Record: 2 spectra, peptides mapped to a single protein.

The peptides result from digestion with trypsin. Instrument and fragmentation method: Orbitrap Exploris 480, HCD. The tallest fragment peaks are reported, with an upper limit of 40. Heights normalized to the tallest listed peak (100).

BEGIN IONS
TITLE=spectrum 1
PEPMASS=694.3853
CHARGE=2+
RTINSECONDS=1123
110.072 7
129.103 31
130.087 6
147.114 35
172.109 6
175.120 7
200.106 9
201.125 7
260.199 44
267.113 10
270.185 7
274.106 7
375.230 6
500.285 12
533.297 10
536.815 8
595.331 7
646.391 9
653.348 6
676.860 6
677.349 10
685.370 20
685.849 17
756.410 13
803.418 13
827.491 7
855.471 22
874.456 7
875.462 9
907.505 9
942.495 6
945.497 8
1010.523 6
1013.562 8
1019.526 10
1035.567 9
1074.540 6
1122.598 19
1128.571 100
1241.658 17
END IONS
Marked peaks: 147.114 y1, 260.199 y2, 375.230 y3, 533.297 y5, 536.815 y10^2, 201.125 b2, 685.370 b6, 756.410 b7, 855.471 b8, 942.495 b9, 1013.562 b10, 1128.571 b11, 1241.658 b12, 129.103 y1-H2O, 130.087 y1-NH3, 274.106 int SAD
Candidate sequences:
#1 SIDRVNAVSADLK (prob. 99%)

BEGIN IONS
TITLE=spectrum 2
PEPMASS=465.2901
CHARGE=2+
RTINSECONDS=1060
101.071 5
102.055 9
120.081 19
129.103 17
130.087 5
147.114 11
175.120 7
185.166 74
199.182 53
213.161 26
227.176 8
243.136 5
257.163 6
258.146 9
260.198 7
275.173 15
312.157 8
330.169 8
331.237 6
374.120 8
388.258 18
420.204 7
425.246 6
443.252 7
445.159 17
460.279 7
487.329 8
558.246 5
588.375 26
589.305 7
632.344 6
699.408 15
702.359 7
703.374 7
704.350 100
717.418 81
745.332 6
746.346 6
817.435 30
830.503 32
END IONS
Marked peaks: 147.114 y1, 275.173 y2, 388.258 y3, 487.329 y4, 588.375 y5, 717.418 y6, 830.503 y7, 213.161 b2, 443.252 b4, 129.103 y1-H2O, 130.087 y1-NH3, 257.163 y2-H2O, 258.146 y2-NH3, 699.408 y6-H2O, 425.246 b4-H2O, 185.166 a2, 243.136 int LE, 312.157 int ETV-H2O, 330.169 int ETV, 101.071 immonium Q, 102.055 immonium E
Candidate sequences:
#1 VLETVLQK (prob. 99%)

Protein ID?
Chemotaxis protein (C3Y92_16585, A0A4P6HNF8, Solidesulfovibrio carbinolicus).

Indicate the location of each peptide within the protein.
VLETVLQK (223-230), SIDRVNAVSADLK (480-492).

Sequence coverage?
The covered part amounts to 21 of 676 residues (3%).